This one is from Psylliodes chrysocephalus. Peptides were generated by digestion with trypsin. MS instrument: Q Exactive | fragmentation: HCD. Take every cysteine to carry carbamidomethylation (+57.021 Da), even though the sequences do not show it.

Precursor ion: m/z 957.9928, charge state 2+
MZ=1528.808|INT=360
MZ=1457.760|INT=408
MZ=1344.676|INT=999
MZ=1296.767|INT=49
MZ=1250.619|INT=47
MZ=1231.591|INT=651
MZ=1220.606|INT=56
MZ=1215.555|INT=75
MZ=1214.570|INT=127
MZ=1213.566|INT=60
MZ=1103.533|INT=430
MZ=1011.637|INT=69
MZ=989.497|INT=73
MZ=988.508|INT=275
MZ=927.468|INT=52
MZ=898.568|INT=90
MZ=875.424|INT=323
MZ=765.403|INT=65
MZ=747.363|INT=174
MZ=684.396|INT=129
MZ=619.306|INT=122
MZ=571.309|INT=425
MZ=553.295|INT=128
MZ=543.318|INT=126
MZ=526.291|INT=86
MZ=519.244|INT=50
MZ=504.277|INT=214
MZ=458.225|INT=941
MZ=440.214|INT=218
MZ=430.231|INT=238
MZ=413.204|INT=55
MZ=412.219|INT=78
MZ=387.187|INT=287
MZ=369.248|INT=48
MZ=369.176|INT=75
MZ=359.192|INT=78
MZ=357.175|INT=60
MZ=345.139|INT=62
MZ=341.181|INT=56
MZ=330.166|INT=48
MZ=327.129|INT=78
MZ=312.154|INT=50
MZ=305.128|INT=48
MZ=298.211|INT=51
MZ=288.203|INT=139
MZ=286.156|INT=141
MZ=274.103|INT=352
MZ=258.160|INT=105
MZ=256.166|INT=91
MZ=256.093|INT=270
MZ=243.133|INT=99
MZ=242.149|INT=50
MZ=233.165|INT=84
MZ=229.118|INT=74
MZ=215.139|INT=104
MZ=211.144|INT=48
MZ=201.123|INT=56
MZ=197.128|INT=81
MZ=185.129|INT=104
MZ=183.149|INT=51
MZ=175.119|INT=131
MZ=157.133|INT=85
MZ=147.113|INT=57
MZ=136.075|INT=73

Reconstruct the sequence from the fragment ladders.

With m/z 957.9928 and charge 2+, the precursor has a neutral mass of 1913.971 Da.

The y-ion series, read from the C-terminus, with a start of 19.018 (water plus a proton):
y1 175.119: +156.101 = R
y2 288.203: +113.084 = L/I
y4 504.277: +216.074 = possibly D + T, or E + S
y5 619.306: +115.029 = D
y6 747.363: +128.057 = Q
y7 875.424: +128.061 = Q
y8 988.508: +113.084 = L/I
y9 1103.533: +115.025 = D
y10 1231.591: +128.058 = Q
y11 1344.676: +113.085 = L/I
y12 1457.760: +113.084 = L/I
y13 1528.808: +71.048 = A
From the last y ion up to MH+: 386.17 = an unread stretch

b-ion ladder, read starting at the N-terminus, from a single proton (1.007):
b(n) 274.103: +273.096 = possibly C(+57.02) + L/I, or S + W
b(n) 387.187: +113.084 = L/I
b(n) 458.225: +71.038 = A
b(n) 571.309: +113.084 = L/I
b(n) 684.396: +113.087 = L/I

These steps get as far as [273.096 Da]LALLQDLQQD[216.074 Da]LR, leaving the gaps open. L = Leu or Ile.

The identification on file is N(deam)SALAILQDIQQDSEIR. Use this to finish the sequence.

N(deam)SA accounts for the 273.096 gap (calc. 273.096).
SE accounts for the 216.074 gap (calc. 216.075).
Whole peptide: calculated 1913.969 Da, measured 1913.971.

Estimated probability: 98%
Ion assignments: internal AL-28 157.133, y1 175.119, internal AL 185.129, internal DI-28 201.123, internal EI-28 215.139, internal DI 229.118, internal LQ 242.149, internal EI 243.133, b3-18 256.093, internal ALA 256.166, b3 274.103, y2 288.203, internal LAI 298.211, internal SEI-18 312.154, internal SEI 330.166, internal LQD 357.175, a4 359.192, b4-18 369.176, internal ALAI 369.248, b4 387.187, a5 430.231, b5-18 440.214, b5 458.225, y4 504.277, b6-18 553.295, b6 571.309, y5 619.306, b7 684.396, y6 747.363, y7 875.424, y8 988.508, y9 1103.533, y10-17 1214.570, y10 1231.591, y11 1344.676, y12 1457.760, y13 1528.808